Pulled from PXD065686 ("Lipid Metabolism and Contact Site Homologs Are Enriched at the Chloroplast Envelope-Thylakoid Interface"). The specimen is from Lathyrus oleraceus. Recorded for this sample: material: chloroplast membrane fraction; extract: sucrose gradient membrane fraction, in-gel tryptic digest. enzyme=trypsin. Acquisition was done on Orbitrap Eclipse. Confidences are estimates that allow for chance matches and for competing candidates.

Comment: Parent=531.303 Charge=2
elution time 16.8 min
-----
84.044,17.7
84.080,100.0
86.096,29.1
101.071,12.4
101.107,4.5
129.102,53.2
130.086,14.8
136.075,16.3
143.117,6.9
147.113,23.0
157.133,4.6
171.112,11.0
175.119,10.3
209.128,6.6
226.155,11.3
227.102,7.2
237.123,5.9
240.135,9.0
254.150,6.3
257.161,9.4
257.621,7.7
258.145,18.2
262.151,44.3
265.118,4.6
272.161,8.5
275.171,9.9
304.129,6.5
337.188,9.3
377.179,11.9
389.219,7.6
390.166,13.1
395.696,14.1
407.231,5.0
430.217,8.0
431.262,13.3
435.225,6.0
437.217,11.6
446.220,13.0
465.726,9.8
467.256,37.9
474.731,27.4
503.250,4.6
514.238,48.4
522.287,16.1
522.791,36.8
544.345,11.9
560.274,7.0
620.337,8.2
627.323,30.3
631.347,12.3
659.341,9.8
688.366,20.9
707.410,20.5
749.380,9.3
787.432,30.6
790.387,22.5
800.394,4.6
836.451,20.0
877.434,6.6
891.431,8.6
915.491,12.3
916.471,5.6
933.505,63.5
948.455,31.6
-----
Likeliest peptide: KPEYLGVQK
Confidence: 0.99
Alternative assignments: none found
Modified residues: none
Share of listed intensity explained: 60%
Protein: DUF1499 domain-containing protein (KIW84_076473, A0A9D4VWN0)
Species: Pisum sativum
Neutral mass: 1060.591 Da
Peak labels: 84.044 immonium E-18 | 84.080 immonium K-17 | 86.096 immonium L/I | 101.071 immonium Q | 101.107 a1 | 129.102 y1-18 | 130.086 y1-17 | 136.075 immonium Y | 147.113 y1 | 209.128 b2-17 | 226.155 b2 | 257.161 y2-18 | 258.145 y2-17 | 275.171 y2 | 337.188 b3-18 | 390.166 internal-PEY | 431.262 y4 | 467.256 y8(2+) | 503.250 internal-PEYL | 522.791 parent-17(2+) | 544.345 y5 | 560.274 internal-PEYLG | 631.347 b5 | 659.341 internal-PEYLGV | 688.366 b6 | 707.410 y6 | 787.432 b7 | 836.451 y7 | 915.491 b8 | 916.471 y8-17 | 933.505 y8